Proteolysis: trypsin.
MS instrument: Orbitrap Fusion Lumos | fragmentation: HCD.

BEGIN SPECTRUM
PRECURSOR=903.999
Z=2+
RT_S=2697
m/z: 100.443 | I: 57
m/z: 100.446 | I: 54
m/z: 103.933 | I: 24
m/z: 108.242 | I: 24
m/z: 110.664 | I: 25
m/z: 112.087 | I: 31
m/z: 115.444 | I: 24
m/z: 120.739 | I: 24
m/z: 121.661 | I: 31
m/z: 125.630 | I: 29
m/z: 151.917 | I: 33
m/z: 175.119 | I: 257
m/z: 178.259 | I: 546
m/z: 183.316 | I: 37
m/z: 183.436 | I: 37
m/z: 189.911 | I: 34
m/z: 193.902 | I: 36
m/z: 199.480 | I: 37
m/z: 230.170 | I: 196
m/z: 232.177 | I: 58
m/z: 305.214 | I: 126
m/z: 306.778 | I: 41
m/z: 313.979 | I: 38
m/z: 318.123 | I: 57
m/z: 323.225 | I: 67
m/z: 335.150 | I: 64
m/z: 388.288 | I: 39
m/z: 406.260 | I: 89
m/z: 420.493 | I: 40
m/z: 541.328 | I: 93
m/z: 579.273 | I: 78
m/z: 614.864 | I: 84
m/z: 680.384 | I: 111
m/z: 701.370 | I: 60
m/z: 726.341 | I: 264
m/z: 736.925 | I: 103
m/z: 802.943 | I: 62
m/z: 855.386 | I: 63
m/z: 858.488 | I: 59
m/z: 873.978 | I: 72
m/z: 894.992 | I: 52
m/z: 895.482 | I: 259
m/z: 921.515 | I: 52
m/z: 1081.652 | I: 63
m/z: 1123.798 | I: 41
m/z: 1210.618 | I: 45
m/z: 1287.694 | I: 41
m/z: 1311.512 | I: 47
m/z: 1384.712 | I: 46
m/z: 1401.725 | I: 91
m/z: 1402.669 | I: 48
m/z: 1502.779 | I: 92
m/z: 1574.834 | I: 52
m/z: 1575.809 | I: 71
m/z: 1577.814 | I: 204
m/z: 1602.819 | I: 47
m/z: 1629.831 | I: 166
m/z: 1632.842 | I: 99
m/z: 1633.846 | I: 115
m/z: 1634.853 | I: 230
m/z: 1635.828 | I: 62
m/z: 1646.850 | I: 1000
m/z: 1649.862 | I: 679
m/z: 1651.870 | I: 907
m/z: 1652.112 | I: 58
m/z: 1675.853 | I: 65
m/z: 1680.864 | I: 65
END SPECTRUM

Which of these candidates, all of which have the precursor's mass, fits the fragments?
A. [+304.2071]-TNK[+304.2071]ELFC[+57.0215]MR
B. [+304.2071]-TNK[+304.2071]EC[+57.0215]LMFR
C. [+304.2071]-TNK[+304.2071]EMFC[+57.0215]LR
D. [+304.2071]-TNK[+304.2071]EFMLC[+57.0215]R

D fits best. The counts of b and y ions that match are 10 for A, 10 for B, 11 for C and 14 for D.

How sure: 99%
Peak assignments: 112.087 [imm(R-NH3)], 175.119 [y_1], 305.214 [whole tag], 318.123 [y_2-NH3], 335.150 [y_2], 406.260 [b_1], 541.328 [b_4²⁺], 579.273 [y_4], 614.864 [b_5²⁺], 680.384 [b_6²⁺], 701.370 [y_8²⁺], 726.341 [y_5], 736.925 [b_7²⁺], 855.386 [y_6], 894.992 [precursor-H2O²⁺], 895.482 [precursor-NH3²⁺], 1081.652 [b_4], 1287.694 [y_7], 1384.712 [y_8-NH3], 1401.725 [y_8]